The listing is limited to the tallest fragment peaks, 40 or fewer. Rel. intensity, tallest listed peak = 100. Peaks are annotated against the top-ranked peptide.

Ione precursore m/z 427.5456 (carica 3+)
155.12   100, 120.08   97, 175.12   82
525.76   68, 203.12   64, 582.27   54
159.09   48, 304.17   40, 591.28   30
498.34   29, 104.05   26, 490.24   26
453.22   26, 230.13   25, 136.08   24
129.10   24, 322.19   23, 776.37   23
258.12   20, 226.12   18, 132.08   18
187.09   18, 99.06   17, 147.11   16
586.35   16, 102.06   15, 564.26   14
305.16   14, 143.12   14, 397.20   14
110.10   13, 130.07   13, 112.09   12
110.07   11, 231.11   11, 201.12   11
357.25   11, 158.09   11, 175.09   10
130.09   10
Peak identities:
175.12: y1
304.17: y4^2
397.20: y6^2
490.24: y7^2
525.76: y8^2
591.28: y9^2
231.11: b2
158.09: y1-NH3
776.37: y6-NH3
582.27: y9-H2O^2
203.12: a2
230.13: int AW-CO
258.12: int AW
102.06: immonium E
104.05: immonium M
112.09: immonium R-NH3
120.08: immonium F
159.09: immonium W
Peptide candidates:
  VMAWADEFRR: 0.98
PTMs: none; Formula: C57H85N17O15S; Calculated mass: 1279.6132 Da; Matched intensity: 60%; Cleavages seen: 6 of 9; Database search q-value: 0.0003; Precursor neutral mass: 1279.615 Da

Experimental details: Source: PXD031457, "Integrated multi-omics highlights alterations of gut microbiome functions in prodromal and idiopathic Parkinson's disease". The proteins had been digested by trypsin. The experiment used Q Exactive HF as its mass spectrometer.